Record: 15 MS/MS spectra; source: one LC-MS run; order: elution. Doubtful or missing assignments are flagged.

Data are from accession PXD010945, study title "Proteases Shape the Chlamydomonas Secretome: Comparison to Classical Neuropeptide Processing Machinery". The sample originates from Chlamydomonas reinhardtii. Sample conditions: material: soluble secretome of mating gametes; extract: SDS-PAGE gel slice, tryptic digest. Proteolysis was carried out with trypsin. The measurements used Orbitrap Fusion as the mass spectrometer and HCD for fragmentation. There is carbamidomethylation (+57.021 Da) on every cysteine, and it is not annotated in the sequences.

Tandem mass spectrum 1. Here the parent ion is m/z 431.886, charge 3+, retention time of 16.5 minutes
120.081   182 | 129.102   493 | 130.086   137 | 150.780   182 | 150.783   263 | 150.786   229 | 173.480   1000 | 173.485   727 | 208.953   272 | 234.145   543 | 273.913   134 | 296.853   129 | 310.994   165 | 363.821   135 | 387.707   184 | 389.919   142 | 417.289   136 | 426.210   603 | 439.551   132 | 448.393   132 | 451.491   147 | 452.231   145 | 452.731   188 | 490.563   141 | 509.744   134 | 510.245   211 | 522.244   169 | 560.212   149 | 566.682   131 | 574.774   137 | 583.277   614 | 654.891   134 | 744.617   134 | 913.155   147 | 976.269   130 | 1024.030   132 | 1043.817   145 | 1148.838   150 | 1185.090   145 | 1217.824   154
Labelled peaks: 120.081 -> immonium F; 129.102 -> y1-H2O; 130.086 -> y1-NH3; 234.145 -> y2; 387.707 -> y7++; 426.210 -> precursor-NH3+++; 452.231 -> y8++; 509.744 -> y9++; 522.244 -> b9-NH3++; 583.277 -> y10++
Rank 1: KFDEGRPTESK, fairly high
Molecular formula: C55H88N16O20; Intensity explained: 34%; Cleavages seen: 5 of 10; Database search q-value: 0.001; Source protein: Alfin N-terminal domain-containing protein (CHLRE_07g320950v5, A0A2K3DJ15); Residues: 156-166; Protein's organism: Chlamydomonas reinhardtii

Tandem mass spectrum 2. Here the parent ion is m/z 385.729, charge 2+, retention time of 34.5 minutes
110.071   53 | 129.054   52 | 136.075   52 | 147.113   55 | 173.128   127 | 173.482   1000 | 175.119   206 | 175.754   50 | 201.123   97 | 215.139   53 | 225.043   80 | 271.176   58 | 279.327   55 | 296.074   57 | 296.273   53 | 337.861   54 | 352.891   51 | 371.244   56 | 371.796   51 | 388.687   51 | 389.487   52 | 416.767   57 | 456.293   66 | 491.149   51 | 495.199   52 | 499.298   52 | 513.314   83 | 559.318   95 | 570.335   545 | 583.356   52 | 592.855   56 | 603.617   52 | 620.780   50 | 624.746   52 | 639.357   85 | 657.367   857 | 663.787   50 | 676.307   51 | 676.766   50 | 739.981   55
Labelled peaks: 173.128 -> a2; 175.119 -> y1; 201.123 -> b2; 271.176 -> y2-NH3; 456.293 -> y4; 513.314 -> y5; 570.335 -> y6; 639.357 -> y7-H2O; 657.367 -> y7
Rank 1: ISGGPALR, fairly high
Molecular formula: C33H59N11O10; Intensity explained: 45%; Cleavages seen: 5 of 7; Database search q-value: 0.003; Source protein: Probable ubiquitin carboxyl-terminal hydrolase MINDY-4 (CHLRE_06g286600v5, A0A2K3DQ08); Residues: 302-309; Protein's organism: Chlamydomonas reinhardtii

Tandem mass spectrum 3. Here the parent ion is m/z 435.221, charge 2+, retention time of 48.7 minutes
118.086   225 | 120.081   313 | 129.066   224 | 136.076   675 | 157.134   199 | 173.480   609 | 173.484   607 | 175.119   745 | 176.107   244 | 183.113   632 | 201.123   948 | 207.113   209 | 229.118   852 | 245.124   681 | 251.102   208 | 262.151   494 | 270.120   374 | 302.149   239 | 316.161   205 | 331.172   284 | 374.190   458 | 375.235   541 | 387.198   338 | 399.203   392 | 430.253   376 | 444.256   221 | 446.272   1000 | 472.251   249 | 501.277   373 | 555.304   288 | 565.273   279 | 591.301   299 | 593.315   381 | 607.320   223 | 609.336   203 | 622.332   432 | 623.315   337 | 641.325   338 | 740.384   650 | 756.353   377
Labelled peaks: -
Rank 1: no peptide assigned

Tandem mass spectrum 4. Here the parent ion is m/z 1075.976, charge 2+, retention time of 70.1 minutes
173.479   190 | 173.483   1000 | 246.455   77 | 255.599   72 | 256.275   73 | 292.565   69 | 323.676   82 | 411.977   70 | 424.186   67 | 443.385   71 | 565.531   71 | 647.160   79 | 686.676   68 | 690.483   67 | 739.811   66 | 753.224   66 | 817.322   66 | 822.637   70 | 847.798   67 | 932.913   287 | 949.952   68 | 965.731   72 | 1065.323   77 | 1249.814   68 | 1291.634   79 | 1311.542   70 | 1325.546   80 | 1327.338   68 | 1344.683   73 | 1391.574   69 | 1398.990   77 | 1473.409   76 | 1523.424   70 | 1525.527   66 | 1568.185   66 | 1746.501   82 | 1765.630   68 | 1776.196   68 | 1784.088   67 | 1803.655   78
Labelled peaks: -
Rank 1: unknown

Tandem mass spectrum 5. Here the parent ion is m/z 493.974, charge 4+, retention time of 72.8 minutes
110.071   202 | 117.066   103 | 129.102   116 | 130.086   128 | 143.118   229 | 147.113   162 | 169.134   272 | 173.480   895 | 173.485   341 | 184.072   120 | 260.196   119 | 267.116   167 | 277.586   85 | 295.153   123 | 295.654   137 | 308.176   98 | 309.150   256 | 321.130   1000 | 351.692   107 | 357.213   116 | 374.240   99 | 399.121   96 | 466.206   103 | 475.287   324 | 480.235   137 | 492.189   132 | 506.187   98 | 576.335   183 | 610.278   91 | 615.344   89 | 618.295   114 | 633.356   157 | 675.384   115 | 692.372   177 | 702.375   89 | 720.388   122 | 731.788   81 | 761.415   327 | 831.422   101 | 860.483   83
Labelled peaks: -
Rank 1: none found

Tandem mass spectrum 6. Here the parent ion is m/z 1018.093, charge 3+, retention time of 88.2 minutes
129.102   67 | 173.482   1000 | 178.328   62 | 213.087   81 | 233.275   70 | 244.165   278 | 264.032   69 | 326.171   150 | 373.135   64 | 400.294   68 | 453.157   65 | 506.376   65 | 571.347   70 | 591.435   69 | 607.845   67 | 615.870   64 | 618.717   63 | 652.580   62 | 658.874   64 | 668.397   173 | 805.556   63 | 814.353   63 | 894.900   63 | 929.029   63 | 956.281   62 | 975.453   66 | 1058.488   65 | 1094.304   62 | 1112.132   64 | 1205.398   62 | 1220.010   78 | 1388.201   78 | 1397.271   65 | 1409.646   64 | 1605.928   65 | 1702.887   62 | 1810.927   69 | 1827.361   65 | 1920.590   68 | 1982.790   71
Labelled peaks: -
Rank 1: unassigned

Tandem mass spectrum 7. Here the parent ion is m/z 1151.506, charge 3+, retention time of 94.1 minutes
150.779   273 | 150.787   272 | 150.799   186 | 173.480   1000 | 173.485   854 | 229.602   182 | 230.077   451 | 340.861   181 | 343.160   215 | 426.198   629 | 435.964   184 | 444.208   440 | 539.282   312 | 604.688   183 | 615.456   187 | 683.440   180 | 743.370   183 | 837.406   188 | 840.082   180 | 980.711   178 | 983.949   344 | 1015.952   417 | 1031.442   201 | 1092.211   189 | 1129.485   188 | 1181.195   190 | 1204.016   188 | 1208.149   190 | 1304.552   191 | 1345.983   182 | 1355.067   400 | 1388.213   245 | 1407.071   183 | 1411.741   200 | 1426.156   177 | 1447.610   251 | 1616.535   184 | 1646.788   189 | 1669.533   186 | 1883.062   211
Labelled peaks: -
Rank 1: unidentified

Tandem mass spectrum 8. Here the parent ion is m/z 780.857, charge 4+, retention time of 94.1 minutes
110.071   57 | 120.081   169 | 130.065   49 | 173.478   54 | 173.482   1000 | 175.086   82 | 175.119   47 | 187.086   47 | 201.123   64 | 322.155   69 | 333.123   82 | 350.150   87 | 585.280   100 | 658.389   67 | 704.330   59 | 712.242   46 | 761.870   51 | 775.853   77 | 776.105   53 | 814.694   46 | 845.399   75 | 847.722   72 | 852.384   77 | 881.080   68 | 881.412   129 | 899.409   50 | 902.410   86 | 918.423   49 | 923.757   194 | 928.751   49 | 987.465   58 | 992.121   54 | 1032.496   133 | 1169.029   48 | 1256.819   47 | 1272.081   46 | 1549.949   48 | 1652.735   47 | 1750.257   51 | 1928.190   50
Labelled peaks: -
Rank 1: no peptide assigned

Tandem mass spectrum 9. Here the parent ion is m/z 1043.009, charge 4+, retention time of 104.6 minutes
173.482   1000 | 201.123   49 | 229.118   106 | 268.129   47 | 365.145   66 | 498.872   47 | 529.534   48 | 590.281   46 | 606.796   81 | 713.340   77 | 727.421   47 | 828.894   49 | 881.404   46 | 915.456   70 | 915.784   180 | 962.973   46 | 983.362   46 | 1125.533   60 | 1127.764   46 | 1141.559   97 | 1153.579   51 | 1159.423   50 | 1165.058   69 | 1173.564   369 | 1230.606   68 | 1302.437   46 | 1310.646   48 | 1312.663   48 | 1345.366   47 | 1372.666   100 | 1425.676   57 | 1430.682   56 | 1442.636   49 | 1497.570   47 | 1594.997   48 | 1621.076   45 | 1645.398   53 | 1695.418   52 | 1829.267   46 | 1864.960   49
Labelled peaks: 201.123 -> a2; 229.118 -> b2; 713.340 -> b13++; 915.456 -> y26+++; 915.784 -> y26+++ isotope; 1141.559 -> y22-CH4SO++; 1165.058 -> y22-NH3++; 1173.564 -> y22++; 1230.606 -> b24-NH3++; 1310.646 -> b12; 1372.666 -> y26++; 1425.676 -> b13; 1442.636 -> y13
Rank 1: VEISAQNHNFAVDPSTLPAGVEVTHINLNDGTCAGM(ox)VFK, low

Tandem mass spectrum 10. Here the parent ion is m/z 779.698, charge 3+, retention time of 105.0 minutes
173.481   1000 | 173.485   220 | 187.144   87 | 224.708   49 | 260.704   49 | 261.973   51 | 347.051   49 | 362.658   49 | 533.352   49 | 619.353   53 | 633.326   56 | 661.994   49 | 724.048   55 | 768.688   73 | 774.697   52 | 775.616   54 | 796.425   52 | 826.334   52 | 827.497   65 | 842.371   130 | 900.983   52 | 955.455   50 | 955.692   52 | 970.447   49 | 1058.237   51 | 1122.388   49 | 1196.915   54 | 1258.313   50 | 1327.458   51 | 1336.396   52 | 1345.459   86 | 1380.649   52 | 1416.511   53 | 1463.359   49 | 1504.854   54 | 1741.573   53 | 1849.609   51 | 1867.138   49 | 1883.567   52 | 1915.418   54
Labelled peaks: -
Rank 1: not identified

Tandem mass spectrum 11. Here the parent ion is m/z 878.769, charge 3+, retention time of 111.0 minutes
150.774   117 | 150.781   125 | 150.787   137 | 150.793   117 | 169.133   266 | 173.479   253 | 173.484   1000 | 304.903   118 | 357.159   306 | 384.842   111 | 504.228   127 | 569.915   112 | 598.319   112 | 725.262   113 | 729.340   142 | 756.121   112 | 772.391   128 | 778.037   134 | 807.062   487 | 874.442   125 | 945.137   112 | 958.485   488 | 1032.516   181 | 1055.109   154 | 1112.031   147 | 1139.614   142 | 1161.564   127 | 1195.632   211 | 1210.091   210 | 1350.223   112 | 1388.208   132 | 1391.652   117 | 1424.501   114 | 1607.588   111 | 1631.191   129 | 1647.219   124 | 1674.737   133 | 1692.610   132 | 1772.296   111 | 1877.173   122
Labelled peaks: -
Rank 1: no peptide assigned

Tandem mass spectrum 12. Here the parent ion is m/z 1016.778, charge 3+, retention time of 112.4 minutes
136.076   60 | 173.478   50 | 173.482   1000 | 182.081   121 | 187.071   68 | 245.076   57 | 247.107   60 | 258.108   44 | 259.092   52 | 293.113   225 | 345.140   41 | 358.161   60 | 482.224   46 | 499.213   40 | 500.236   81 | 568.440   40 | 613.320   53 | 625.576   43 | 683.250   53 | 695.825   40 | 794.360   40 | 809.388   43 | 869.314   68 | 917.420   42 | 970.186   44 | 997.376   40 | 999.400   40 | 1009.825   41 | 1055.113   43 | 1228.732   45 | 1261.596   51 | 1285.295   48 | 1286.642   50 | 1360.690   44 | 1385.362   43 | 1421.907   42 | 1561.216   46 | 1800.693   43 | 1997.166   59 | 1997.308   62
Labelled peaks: -
Rank 1: no reliable match

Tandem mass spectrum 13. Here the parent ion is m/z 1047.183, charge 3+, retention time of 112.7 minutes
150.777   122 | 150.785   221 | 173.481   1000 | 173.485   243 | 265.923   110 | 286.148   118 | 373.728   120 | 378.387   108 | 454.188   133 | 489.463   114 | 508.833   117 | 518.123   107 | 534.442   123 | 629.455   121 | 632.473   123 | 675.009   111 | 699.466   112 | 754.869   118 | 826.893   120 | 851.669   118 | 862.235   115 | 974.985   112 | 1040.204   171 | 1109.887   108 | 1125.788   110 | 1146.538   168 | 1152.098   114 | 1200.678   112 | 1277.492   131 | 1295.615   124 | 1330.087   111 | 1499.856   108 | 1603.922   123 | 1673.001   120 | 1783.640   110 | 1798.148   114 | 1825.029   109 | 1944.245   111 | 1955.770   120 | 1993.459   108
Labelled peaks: -
Rank 1: no confident match

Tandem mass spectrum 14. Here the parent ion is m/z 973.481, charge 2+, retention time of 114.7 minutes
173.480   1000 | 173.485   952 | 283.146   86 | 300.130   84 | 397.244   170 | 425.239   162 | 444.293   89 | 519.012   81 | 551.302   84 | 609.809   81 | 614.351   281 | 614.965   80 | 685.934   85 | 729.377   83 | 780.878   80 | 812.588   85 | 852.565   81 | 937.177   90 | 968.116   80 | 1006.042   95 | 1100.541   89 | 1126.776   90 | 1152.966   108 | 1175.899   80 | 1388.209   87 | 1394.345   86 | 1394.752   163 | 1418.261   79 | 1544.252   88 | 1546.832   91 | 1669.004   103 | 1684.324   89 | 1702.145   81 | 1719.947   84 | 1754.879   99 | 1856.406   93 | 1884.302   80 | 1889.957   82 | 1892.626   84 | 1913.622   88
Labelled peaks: -
Rank 1: not identified

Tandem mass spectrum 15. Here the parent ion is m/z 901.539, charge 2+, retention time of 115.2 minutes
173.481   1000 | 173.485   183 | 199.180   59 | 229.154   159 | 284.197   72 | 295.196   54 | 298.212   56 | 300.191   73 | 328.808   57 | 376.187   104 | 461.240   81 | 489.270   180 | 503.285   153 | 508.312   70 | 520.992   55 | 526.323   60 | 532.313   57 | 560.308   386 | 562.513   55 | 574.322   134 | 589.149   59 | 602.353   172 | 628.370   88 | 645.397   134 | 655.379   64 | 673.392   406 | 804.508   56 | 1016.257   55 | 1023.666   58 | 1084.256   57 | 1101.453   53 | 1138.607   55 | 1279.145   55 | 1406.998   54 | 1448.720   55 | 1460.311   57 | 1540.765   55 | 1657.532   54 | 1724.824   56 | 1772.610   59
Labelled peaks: -
Rank 1: unassigned